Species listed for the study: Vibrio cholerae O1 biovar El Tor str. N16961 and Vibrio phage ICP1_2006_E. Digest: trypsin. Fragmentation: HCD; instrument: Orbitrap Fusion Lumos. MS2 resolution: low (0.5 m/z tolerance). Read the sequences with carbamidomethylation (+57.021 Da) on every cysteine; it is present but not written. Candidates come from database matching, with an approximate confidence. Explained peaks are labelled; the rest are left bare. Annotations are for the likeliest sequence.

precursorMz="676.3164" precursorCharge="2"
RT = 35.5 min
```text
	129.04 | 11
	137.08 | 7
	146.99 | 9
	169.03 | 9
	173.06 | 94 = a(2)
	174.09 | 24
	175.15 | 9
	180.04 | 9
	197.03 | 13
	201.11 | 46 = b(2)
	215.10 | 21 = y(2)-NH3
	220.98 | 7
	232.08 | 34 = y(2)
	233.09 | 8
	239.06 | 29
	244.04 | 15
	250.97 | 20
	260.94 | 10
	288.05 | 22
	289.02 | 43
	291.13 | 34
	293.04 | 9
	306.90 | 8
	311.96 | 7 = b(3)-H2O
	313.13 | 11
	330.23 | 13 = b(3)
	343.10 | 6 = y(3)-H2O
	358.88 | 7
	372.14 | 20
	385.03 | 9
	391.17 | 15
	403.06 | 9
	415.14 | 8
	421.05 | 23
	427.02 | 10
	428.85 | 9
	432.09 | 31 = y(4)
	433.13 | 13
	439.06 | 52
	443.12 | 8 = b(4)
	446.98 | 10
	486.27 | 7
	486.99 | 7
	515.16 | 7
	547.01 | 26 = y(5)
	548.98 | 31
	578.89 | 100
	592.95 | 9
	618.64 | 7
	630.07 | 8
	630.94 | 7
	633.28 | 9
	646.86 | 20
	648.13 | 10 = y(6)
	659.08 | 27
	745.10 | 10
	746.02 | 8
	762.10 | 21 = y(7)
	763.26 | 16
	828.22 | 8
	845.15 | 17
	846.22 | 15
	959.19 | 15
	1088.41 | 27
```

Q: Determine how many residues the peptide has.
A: Residues: 12.

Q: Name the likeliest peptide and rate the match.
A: TVEIM[+15.9949]NTDAEGR, probability 0.99

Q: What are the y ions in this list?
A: y2, y4, y5, y6 and y7.

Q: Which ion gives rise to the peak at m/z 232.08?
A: m/z: 232.08 | Ion: y(2) | Description: the last 2 residues (GR), charge 1+

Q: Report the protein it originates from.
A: Peptidase B (pepB, Q9KTX5, Vibrio cholerae), residues 270 to 281.

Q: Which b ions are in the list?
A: b2, b3 and b4.